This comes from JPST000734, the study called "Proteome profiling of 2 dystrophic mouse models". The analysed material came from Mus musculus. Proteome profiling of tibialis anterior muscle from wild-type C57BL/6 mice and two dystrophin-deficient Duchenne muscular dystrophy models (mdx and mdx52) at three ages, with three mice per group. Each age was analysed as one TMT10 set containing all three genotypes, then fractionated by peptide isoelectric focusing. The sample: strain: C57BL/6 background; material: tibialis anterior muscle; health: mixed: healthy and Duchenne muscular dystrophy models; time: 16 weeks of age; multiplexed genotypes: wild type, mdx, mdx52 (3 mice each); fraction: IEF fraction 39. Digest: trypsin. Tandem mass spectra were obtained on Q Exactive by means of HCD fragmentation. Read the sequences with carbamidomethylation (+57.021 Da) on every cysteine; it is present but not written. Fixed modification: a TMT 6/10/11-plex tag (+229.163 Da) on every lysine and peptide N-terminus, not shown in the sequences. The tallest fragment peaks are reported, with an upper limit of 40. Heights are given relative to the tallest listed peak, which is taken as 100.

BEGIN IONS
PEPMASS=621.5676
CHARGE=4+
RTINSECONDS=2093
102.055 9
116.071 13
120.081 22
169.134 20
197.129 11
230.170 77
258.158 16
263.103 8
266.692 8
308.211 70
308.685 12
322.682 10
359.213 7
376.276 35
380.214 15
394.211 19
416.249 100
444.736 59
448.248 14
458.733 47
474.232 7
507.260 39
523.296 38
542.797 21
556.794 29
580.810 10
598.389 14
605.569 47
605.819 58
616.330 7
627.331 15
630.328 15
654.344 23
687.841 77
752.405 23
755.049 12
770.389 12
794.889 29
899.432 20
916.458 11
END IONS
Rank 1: EREE(+14.02)EPVFDVDSEM(+15.99)RK [0.85]; alternatively none of these [0.15]
Modifications: methylation on E4 and oxidation on M14
Chemical formula: C100[13C]8H173N25[15N]2O37S
Monoisotopic mass: 2482.2415 Da
Error: -0.1 ppm
Matched intensity: 66%
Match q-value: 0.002
Precursor neutral mass: 2482.241 Da
Stretches of unproven order: V10-D11, S12-M14
Peak identities: {"376.276": "y1", "266.692": "y2 2+", "448.248": "y5 2+", "359.213": "b1", "258.158": "b2 2+", "322.682": "b3 2+", "394.211": "b4 2+", "916.458": "b5", "458.733": "b5 2+", "507.260": "b6 2+", "556.794": "b7 2+", "630.328": "b8 2+", "687.841": "b9 2+", "794.889": "b11 2+", "416.249": "y5-CH4SO 2+", "627.331": "b3-NH3", "770.389": "b4-NH3", "899.432": "b5-NH3", "605.569": "precursor-CH4SO 4+", "102.055": "Imm-E", "120.081": "Imm-F", "230.170": "tag ion", "605.819": "precursor-CH4SO 4+ isotope"}